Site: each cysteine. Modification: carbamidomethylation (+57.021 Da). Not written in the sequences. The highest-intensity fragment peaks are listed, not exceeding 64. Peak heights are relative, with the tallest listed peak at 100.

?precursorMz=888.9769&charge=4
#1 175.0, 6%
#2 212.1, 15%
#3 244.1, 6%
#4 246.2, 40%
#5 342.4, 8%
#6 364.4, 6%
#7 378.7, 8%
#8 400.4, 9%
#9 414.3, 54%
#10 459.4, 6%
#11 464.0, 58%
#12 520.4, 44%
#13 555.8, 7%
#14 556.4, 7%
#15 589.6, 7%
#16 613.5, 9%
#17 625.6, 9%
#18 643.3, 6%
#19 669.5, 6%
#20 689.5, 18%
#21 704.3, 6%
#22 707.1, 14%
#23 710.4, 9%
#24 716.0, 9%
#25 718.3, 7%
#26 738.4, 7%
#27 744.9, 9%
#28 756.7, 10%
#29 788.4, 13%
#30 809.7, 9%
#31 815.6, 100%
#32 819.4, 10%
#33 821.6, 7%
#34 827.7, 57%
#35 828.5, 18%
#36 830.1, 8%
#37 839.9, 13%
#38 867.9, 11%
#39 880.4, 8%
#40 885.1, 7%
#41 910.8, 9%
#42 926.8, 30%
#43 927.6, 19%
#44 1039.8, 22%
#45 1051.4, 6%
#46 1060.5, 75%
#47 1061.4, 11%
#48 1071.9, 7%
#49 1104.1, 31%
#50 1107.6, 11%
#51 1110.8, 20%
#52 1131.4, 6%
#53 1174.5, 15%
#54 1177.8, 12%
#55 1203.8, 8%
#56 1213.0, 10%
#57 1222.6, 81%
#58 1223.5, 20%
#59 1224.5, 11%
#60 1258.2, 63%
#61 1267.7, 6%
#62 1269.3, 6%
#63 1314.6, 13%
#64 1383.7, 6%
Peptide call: HGFTSLLAVIAPNLPCKPNTLMFNKVTINDAR
Est. probability: 99%
Theoretical neutral mass: 3551.8745 Da
Share of listed intensity explained: 68%
Protein: 5,6,7,8-tetrahydromethanopterin hydro-lyase (Mchl_2169, B7KXE2)
Protein's organism: Methylorubrum extorquens
Observed mass: 3551.878 Da
Residues the ladder does not order: H1-F3, T4-L6, P12-N13, P15-K17, N19-M22, F23-K25, T27-D30, A31-R32
Identified fragments: 246.2 [y2+]; 342.4 [b3+]; 378.7 [b7++]; 414.3 [b8++]; 464.0 [b9++]; 520.4 [b10++]; 589.6 [y10++]; 625.6 [b6-H2O+]; 643.3 [b6+]; 689.5 [y6+]; 718.3 [b14++]; 738.4 [b7-H2O+]; 744.9 [y19+++]; 756.7 [b7+]; 788.4 [y7+]; 815.6 [y21+++]; 819.4 [y14++]; 827.7 [b8+]; 828.5 [b8+ isotope]; 867.9 [y15++]; 910.8 [b17++]; 926.8 [b9+]; 927.6 [b9+ isotope]; 1039.8 [b10+]; 1051.4 [y18-H2O++]; 1060.5 [y18++]; 1110.8 [b11+]; 1177.8 [y10+]; 1222.6 [y21++]; 1314.6 [y23++]; 1383.7 [b25++]

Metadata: In terms of species, the sample is from Methylorubrum extorquens PA1. Proteins were proteolysed with trypsin. Recorded with HCD fragmentation (instrument: Orbitrap Fusion). MS2 resolution: low (0.5 m/z tolerance).